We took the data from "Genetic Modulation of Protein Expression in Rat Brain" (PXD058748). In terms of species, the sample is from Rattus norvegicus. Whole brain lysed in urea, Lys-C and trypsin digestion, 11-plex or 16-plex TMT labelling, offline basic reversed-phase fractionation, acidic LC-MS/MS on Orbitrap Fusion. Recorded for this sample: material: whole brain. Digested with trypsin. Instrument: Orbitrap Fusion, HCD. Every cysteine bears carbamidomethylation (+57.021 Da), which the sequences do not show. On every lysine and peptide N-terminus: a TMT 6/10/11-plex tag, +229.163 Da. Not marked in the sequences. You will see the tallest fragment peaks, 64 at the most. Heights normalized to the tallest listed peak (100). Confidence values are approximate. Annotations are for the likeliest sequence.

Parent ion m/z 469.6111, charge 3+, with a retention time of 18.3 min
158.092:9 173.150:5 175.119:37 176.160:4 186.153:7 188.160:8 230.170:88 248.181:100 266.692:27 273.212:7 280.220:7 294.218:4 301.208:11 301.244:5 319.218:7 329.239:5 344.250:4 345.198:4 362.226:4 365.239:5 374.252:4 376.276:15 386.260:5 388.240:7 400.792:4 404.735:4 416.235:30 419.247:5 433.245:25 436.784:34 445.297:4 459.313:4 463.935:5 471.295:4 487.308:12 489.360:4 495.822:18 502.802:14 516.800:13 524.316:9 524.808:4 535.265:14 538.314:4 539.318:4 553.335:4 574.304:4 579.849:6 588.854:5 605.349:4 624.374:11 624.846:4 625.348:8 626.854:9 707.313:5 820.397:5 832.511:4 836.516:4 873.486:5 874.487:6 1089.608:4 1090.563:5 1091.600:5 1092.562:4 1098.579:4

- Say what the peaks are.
  175.119  y1 +R
535.265  y4 +CIS
707.313  y6 +GD
820.397  y7 +L
294.218  b1²⁺ +K
436.784  b4²⁺ +LGD
516.800  b5²⁺ +C
158.092  y1-NH3
463.935  p-NH3³⁺
230.170  cleaved tag

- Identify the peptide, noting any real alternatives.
  KLGDCISR
Certainty: 0.98

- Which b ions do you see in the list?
  b1, b4 and b5.

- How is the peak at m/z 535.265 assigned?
  Identity of m/z 535.265: y4 - the last 4 residues (CISR), charge 1+.

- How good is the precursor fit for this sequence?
  Since the calculated m/z is 469.6112, the error works out to -0.2 ppm.

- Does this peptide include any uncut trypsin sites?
  Yes: after K1 (1 in all).